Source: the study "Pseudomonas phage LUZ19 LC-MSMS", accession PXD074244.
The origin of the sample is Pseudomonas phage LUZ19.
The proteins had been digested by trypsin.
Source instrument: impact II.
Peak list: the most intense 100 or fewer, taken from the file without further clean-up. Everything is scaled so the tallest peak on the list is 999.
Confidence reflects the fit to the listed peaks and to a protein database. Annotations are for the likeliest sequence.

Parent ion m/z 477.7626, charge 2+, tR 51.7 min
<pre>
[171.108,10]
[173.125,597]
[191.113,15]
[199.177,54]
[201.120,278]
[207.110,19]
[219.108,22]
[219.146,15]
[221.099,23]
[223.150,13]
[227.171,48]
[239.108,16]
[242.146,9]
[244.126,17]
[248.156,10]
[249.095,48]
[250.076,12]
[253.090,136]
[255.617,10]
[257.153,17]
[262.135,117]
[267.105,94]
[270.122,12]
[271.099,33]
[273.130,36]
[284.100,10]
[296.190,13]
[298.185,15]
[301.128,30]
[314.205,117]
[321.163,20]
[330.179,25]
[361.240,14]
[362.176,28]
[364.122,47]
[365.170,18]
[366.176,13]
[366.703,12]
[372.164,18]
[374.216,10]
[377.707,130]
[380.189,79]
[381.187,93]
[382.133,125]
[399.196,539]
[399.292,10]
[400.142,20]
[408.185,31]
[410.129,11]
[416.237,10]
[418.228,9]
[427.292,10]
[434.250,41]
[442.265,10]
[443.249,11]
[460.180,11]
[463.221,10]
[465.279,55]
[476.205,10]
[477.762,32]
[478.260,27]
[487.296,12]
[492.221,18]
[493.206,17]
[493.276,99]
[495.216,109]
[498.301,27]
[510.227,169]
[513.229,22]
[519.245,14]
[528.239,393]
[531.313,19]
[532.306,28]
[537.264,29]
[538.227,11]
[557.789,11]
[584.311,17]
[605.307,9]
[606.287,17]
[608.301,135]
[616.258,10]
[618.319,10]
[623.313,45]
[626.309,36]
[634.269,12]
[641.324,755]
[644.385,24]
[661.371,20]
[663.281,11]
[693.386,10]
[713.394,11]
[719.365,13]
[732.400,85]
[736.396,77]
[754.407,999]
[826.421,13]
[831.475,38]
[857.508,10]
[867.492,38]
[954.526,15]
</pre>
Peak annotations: a2 = 173.125; b2 = 201.120; y2-H2O = 244.126; int. EH-H2O = 249.095; int. HD = 253.090; y4-H2O++ = 255.617; y2 = 262.135; int. EH = 267.105; b3-H2O = 296.190; b3 = 314.205; y5++ = 321.163; int. EHD-H2O = 364.122; y6++ = 377.707; int. LEH = 380.189; y3-H2O = 381.187; int. EHD = 382.133; y3 = 399.196; a4 = 399.292; b4 = 427.292; y7++ = 434.250; p++ = 477.762; p++ isotope = 478.260; int. LLEH = 493.276; int. LEHD = 495.216; y4-H2O = 510.227; y4 = 528.239; y5-H2O = 623.313; y5 = 641.324; b6 = 693.386; y6-H2O = 736.396; y6 = 754.407; y7 = 867.492; p = 954.526
Rank 1: SLLLEHDK
Posterior probability: 99%
PTMs: none | Elemental formula: C42H71N11O14 | Theoretical neutral mass: 953.5182 Da | Precursor error: -7.9 ppm | Explained intensity: 79% | Protein: Major capsid protein (gp32, A9J7B7) | Observed mass: 953.511 Da | Termini: one end was not made by the enzyme | Order not fixed by the main ion series: D7-K8